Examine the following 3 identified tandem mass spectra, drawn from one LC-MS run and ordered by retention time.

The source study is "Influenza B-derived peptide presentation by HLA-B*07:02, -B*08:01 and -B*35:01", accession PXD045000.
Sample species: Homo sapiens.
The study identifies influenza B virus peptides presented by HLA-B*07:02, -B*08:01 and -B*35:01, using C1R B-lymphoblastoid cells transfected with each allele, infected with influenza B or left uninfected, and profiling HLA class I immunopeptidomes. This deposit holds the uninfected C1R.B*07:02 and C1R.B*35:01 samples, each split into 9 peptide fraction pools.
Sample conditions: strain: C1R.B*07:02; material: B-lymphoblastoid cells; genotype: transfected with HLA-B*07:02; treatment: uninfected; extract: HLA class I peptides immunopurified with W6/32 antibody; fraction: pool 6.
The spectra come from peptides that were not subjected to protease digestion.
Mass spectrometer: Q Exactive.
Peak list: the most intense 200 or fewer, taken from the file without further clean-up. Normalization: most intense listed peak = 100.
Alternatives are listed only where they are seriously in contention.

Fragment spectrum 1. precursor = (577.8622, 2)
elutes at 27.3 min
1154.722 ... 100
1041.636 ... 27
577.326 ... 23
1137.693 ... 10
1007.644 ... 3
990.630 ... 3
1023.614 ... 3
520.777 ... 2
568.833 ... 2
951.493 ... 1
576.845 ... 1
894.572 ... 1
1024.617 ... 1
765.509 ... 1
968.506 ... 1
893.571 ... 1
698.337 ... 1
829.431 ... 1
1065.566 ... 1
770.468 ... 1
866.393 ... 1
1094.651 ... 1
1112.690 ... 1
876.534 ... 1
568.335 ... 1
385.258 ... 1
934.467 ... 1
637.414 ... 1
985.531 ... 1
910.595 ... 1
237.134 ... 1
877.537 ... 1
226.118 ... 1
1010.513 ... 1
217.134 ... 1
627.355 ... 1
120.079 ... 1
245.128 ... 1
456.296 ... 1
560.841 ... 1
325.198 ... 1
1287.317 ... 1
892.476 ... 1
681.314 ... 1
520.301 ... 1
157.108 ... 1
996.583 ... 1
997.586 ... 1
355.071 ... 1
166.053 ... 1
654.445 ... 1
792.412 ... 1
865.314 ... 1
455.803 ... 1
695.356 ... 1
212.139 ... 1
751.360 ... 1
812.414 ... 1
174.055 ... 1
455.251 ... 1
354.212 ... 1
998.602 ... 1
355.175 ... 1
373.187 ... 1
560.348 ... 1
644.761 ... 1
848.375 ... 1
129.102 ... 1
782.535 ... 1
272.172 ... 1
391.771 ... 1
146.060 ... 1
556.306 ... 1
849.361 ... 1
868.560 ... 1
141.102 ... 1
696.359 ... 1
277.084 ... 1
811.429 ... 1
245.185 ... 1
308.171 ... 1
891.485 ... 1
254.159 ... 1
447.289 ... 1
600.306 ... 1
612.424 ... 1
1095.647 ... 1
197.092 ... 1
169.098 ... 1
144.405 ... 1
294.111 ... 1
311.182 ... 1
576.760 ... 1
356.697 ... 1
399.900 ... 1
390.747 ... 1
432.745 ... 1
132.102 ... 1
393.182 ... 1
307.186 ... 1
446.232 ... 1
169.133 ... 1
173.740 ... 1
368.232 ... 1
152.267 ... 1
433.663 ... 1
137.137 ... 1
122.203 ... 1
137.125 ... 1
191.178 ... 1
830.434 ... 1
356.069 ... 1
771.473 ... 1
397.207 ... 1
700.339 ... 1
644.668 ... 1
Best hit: FPQKLRPRL (fairly confident, 90%)
Modifications: none | Theoretical neutral mass: 1153.7084 Da | Protein match: Sacsin (SACS, Q9NZJ4)
Fragment ions: 1154.722 -> parent | 1007.644 -> y8 | 990.630 -> y8-NH3 | 1023.614 -> b8 | 894.572 -> y7-NH3 isotope | 1024.617 -> b8 isotope | 765.509 -> y6-NH3 | 893.571 -> y7-NH3 | 770.468 -> b6 | 385.258 -> y3 | 637.414 -> y5-NH3 | 910.595 -> y7 | 217.134 -> a2 | 120.079 -> Imm-F | 245.128 -> b2 | 654.445 -> y5 | 455.803 -> y7++ | 355.175 -> b3-H2O | 373.187 -> b3 | 782.535 -> y6 | 391.771 -> y6++ | 447.289 -> y7-NH3++ | 132.102 -> y1 | 368.232 -> y3-NH3 | 771.473 -> b6 isotope

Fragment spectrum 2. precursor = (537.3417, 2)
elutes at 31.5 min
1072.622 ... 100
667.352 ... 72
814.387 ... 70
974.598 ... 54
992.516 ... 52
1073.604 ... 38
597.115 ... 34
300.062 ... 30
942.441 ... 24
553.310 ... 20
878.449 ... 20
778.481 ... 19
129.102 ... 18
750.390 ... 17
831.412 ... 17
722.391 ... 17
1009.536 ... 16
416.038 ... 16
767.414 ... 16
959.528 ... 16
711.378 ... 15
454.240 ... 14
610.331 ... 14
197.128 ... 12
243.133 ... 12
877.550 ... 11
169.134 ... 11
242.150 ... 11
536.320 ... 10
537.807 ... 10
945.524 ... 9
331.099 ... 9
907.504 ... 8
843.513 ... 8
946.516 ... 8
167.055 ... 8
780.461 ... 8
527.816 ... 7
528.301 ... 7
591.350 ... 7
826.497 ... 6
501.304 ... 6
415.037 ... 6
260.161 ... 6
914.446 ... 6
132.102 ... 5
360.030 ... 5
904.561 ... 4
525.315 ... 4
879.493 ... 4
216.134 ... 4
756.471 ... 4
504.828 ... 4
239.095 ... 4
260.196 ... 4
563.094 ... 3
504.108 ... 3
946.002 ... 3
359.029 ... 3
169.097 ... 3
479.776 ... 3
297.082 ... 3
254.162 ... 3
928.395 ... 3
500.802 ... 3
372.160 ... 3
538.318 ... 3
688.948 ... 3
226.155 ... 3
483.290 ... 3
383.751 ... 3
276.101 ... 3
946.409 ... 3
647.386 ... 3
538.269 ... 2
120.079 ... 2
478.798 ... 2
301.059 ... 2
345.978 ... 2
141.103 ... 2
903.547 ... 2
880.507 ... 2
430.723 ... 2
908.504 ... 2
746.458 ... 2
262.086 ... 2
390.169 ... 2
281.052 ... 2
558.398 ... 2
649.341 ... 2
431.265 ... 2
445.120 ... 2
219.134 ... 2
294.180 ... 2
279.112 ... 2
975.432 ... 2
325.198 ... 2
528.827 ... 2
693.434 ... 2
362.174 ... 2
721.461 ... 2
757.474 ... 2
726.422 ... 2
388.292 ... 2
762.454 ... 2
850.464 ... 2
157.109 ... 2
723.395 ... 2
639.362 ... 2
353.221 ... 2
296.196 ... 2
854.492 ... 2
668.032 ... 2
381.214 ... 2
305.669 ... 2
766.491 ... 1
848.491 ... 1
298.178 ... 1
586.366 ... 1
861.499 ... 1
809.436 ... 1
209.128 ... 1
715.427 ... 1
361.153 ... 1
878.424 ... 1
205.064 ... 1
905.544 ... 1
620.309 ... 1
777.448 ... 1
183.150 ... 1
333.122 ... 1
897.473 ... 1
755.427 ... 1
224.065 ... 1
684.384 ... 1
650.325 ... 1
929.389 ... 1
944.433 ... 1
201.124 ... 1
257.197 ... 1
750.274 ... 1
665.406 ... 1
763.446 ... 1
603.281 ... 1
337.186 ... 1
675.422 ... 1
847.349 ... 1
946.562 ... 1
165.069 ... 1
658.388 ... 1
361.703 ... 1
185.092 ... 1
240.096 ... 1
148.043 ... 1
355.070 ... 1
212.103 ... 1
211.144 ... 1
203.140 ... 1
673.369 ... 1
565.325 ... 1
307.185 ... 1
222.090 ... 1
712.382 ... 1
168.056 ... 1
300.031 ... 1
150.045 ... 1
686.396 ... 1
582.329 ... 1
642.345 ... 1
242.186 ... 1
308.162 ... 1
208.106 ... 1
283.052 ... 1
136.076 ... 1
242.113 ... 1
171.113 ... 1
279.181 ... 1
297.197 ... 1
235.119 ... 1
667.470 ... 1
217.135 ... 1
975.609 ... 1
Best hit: VPVGYGIKKL (fairly confident, 90%)
Modifications: none | Theoretical neutral mass: 1072.6645 Da | Protein match: Elongation factor 1-beta (EEF1B2, P24534)
Fragment ions: 974.598 -> y9 | 778.481 -> y7 | 197.128 -> b2 | 877.550 -> y8 | 169.134 -> a2 | 132.102 -> y1 | 260.196 -> y2 | 558.398 -> y5 | 528.827 -> parent-NH3++ | 721.461 -> y6 | 388.292 -> y3 | 353.221 -> b4 | 296.196 -> b3 | 242.186 -> y2-H2O | 136.076 -> Imm-Y | 297.197 -> b3 isotope | 975.609 -> y9 isotope
Probable co-eluting peptide: RPAEVGGM[Oxidation]QL [z=2] - 254.162 -> b2 | 260.161 -> y2 | 325.198 -> b3 | 454.240 -> b4 | 553.310 -> b5 | 610.331 -> b6 | 620.309 -> y6 | 667.352 -> b7 | 814.387 -> b8 | 942.441 -> b9

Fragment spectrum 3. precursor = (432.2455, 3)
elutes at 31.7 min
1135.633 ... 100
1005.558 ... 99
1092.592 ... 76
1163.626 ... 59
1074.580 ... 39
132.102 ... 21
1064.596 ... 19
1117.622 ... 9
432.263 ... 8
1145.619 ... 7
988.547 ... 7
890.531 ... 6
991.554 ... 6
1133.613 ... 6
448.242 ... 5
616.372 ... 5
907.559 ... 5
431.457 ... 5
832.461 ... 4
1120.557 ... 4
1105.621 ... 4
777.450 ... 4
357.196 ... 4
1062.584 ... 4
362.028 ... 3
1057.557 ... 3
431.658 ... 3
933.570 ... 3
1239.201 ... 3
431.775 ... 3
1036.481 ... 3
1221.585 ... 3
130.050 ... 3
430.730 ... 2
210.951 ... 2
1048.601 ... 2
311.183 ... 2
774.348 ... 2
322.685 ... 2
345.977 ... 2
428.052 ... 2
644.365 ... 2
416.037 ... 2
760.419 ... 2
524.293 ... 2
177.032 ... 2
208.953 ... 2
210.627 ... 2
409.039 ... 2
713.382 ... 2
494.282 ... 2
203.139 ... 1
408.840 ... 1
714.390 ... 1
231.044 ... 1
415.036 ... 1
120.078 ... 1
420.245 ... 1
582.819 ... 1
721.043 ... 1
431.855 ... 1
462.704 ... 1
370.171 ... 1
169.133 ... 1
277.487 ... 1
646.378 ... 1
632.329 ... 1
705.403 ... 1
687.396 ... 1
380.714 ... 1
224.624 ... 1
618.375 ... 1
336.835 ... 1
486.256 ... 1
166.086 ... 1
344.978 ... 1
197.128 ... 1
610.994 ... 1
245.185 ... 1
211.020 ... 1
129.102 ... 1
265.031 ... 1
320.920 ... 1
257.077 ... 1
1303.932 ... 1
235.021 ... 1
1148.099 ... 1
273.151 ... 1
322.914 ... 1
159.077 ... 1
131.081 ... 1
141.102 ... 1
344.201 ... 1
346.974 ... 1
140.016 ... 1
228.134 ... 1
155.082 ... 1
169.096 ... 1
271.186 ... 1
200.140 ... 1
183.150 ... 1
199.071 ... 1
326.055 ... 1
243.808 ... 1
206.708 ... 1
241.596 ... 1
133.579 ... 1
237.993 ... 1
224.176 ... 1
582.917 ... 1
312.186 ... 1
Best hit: GPRRPVNLDSAL (confident, 98%)
Modifications: none | Theoretical neutral mass: 1293.7153 Da | Protein match: Leucine repeat adapter protein 25 (FAM89B, Q8N5H3)
Fragment ions: 1135.633 -> a11 | 1005.558 -> b9 | 1092.592 -> b10 | 1163.626 -> b11 | 1074.580 -> b10-H2O | 132.102 -> y1 | 1064.596 -> a10 | 1145.619 -> b11-H2O | 890.531 -> b8 | 777.450 -> b7 | 311.183 -> b3 | 760.419 -> b7-NH3 | 713.382 -> y7-H2O | 494.282 -> b9-H2O++ | 203.139 -> y2 | 714.390 -> y7-H2O isotope | 169.133 -> int PV-CO | 646.378 -> b6-NH3 | 632.329 -> y6 | 380.714 -> b7-NH3++ | 197.128 -> int PV | 159.077 -> int SA | 131.081 -> int SA-CO | 228.134 -> int NL | 155.082 -> b2 | 200.140 -> int NL-CO | 312.186 -> b3 isotope